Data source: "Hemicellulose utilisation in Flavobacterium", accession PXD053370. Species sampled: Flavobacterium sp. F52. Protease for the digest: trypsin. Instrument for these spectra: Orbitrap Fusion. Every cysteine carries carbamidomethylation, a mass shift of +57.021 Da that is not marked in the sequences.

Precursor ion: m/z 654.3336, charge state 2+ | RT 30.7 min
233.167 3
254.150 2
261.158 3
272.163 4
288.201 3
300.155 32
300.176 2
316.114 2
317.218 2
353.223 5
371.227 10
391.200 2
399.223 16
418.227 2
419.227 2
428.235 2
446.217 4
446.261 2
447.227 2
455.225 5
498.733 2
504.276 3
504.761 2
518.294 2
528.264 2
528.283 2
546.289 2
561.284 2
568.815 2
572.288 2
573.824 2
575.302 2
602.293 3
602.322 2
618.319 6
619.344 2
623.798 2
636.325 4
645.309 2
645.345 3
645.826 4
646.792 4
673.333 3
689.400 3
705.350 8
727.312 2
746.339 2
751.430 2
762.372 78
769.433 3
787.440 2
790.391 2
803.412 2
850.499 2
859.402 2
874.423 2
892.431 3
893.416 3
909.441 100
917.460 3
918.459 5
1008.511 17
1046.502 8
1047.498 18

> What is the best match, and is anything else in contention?
ADLVFGSNSELR
Match confidence: 99%
Other possibilities: nothing close

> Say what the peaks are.
y2 +LR	288.20
y4 +SE	504.28
y5 +N	618.32
y6 +S	705.35
y7 +G	762.37
y8 +F	909.44
y8(2+)	455.23
y9 +V	1008.51
y9(2+)	504.76
b3 +ADL	300.16
b4 +V	399.22
b5 +F	546.29
y8-H2O(2+)	446.22
b5-H2O	528.28
a3	272.16
a4	371.23
a5	518.29
parent-NH3(2+)	645.83
int. VFGS	391.20

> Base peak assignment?
At m/z 909.441: y8, corresponding to the last 8 residues (FGSNSELR), charge 1+.

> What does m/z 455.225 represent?
m/z 455.225 is labelled y8(2+), which refers to the last 8 residues (FGSNSELR), charge 2+.

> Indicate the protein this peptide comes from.
Catalase-peroxidase (katG, A0ABY0LPS5, Flavobacterium anhuiense), residues 711 to 722.

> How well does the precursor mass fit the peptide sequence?
The calculated m/z is 654.3331, so the error is +0.7 ppm.